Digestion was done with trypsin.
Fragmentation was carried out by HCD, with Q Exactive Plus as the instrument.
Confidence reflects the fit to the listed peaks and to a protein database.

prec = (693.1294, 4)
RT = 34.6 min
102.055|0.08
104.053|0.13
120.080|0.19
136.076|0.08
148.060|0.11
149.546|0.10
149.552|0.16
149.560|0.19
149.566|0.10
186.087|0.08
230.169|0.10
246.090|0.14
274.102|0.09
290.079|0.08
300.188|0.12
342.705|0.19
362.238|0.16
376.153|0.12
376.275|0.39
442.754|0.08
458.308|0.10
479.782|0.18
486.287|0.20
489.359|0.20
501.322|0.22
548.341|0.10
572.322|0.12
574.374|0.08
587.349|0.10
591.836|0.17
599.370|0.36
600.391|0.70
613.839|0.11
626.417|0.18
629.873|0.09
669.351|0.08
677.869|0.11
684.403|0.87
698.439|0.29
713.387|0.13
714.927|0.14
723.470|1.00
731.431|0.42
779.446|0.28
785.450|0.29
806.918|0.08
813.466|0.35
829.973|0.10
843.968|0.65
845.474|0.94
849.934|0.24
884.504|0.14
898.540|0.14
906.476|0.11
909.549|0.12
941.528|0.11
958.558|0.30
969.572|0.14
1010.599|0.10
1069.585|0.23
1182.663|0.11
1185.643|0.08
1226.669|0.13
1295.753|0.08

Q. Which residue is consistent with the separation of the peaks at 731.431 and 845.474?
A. They sit 114.043 apart, and that matches asparagine (N) (residue mass 114.043).

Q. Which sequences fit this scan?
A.
1. [+229.1629]-GTIVMNLLSDAAQSETWPHIK[+229.1629] (99%)

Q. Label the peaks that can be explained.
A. 102.055 -> imm E; 104.053 -> imm M; 230.169 -> cleaved tag; 246.090 -> int MN; 274.102 -> int SDA; 362.238 -> y4++; 376.275 -> y1; 489.359 -> y2; 501.322 -> b3; 600.391 -> b4; 613.839 -> y8++; 626.417 -> y3; 669.351 -> y9-NH3++; 677.869 -> y9++; 713.387 -> y10++; 723.470 -> y4; 731.431 -> b5; 845.474 -> b6; 849.934 -> y13++; 906.476 -> y14++; 909.549 -> y5; 941.528 -> b7-NH3; 958.558 -> b7; 1010.599 -> y6; 1226.669 -> y8

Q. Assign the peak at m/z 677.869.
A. m/z: 677.869 | Ion: y9++ | Description: the last 9 residues (QSETWPHIK), charge 2+